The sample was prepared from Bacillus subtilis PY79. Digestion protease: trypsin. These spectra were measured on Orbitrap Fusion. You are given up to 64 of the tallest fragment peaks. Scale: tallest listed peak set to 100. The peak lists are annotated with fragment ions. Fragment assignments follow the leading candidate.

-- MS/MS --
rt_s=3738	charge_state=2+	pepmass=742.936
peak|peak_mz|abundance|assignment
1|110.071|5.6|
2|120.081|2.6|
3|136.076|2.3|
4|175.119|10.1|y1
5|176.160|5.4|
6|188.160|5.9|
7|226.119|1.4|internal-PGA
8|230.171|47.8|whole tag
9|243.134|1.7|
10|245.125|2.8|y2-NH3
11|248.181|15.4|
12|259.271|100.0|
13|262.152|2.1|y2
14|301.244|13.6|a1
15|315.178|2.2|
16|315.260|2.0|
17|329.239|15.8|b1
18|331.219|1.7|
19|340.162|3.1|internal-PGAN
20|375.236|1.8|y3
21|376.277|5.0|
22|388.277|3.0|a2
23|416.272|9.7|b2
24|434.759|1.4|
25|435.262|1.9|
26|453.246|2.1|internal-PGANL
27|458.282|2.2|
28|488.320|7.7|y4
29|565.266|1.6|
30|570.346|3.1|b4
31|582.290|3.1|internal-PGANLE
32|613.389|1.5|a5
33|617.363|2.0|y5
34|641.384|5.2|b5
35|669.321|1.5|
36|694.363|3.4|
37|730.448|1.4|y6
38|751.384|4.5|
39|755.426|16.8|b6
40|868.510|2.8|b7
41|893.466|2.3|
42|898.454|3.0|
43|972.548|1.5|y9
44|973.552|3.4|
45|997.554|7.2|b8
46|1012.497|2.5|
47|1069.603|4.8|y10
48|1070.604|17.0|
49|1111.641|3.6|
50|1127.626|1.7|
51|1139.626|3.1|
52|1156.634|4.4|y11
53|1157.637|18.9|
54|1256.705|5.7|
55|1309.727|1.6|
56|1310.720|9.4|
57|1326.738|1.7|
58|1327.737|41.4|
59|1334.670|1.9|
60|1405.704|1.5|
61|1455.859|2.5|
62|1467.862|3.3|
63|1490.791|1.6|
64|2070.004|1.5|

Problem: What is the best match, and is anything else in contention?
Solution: [TMT6plex]-VSPGANLELLSR (0.99)

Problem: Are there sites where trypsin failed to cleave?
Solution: None present.